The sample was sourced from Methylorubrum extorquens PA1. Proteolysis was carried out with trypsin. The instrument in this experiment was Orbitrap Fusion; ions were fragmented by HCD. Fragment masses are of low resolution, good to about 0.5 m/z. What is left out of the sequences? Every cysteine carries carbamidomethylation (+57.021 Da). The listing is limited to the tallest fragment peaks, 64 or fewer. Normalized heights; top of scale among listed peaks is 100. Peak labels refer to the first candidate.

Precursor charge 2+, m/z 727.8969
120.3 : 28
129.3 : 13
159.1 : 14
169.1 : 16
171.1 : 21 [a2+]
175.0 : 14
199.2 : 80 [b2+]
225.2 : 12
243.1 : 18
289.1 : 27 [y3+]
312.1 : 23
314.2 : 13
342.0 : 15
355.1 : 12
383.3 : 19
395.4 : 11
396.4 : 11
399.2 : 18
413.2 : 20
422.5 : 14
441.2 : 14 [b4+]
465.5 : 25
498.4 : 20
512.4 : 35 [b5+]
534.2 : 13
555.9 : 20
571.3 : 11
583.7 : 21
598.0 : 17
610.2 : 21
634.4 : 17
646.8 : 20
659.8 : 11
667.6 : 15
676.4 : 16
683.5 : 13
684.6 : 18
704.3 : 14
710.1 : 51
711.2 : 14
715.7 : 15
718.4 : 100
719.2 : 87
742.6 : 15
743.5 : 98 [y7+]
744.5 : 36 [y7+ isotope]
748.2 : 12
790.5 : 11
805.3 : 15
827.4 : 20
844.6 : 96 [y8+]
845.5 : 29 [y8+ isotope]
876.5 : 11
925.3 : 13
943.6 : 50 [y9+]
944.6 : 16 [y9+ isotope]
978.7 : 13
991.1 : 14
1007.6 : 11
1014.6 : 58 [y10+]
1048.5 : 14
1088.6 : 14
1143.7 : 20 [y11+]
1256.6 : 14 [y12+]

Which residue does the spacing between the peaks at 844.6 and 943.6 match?
The difference is 99.0, which corresponds to valine (V), residue mass 99.1.

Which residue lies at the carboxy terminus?
Arginine, R.

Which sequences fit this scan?
VVIEAVTPEIDGGR (0.99)

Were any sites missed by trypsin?
None present.